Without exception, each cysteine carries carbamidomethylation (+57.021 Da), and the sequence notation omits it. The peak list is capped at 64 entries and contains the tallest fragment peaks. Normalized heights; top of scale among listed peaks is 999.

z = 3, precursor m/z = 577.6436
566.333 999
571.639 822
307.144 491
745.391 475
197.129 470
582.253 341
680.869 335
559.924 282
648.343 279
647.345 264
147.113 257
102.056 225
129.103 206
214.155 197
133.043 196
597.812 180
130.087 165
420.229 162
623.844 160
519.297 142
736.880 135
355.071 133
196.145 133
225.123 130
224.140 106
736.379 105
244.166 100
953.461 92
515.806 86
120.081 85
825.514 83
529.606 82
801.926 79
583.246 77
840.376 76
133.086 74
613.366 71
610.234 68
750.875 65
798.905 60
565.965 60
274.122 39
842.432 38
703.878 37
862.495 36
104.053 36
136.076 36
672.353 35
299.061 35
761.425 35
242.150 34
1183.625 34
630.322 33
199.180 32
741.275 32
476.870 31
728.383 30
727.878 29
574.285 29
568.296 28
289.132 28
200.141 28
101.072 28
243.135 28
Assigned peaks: y1 +K at 147.113; y2 +C at 307.144; y3 +L at 420.229; y4 +V at 519.297; y5 +E at 648.343; y6 +I at 761.425; y8^2 +RI at 515.806; y9^2 +T at 566.333; y10^2 +D at 623.844; y11^2 +N at 680.869; y12^2 +E at 745.391; y13^2 +L at 801.926; b2 +QL at 242.150; y1-H2O at 129.103; y1-NH3 at 130.087; y2-H2O at 289.132; y11-NH3^2 at 672.353; y12-H2O^2 at 736.379; y12-NH3^2 at 736.880; b2-H2O at 224.140; b2-NH3 at 225.123; b5-H2O at 582.253; b10-H2O^2 at 597.812; b11-H2O^2 at 647.345; a1 at 101.072; a2 at 214.155; parent-H2O^3 at 571.639; internal LE at 243.135; internal LC at 274.122; imm(E) at 102.056; imm(C(cam)) at 133.043
Sequences that fit:
1. QLENDTRIIEVLCK [99%]
Precursor error: +3.3 ppm | Bonds covered: 12 of 13 | Protein's organism: Homo sapiens

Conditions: The biological material was derived from Homo sapiens. Experimental condition: material: colorectal tissue, microdissected cells (FFPE); clinical group: adenoma. The peptides come from proteins digested with trypsin. Method used for fragmentation: HCD.